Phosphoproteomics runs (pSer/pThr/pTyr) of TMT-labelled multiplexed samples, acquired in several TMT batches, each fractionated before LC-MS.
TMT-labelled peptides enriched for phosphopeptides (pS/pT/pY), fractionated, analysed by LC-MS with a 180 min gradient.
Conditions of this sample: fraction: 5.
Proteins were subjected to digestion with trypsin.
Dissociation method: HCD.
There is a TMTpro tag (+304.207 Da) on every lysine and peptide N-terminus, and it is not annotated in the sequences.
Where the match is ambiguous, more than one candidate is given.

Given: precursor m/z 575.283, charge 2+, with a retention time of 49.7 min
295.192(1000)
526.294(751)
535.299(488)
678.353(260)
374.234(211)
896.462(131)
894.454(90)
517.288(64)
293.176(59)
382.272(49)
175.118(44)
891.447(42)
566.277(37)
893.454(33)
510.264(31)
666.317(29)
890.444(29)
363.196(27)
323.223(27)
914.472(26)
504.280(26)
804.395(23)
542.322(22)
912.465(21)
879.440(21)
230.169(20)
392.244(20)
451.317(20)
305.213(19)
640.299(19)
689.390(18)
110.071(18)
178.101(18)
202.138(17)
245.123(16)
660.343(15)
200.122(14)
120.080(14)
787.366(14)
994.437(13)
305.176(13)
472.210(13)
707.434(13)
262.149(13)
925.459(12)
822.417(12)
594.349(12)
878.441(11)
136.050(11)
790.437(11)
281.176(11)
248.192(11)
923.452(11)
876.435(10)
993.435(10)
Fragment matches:
* 120.080 = imm(F)
* 175.118 = y1
* 245.123 = y2-NH3
* 262.149 = y2
* 305.213 = whole tag
* 363.196 = y3
* 472.210 = b1
* 510.264 = y4
* 526.294 = prec-H3PO4^2
* 542.322 = b3-H3PO4
* 566.277 = prec-H2O^2
* 640.299 = b3
* 660.343 = y6-H2O
* 678.353 = y6
* 689.390 = b4-H3PO4
* 787.366 = b4
* 790.437 = b5-H3PO4
Best hit: S[+79.9663]PAFTSR
Match probability: 99%
Other candidates: -
PTMs: phosphorylation on S1
Chemical formula: C41[13C]7H78N11[15N]2O17P
Calculated mass: 1148.5552 Da
Bond coverage: 5 of 6
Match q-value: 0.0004
Measured neutral mass: 1148.551 Da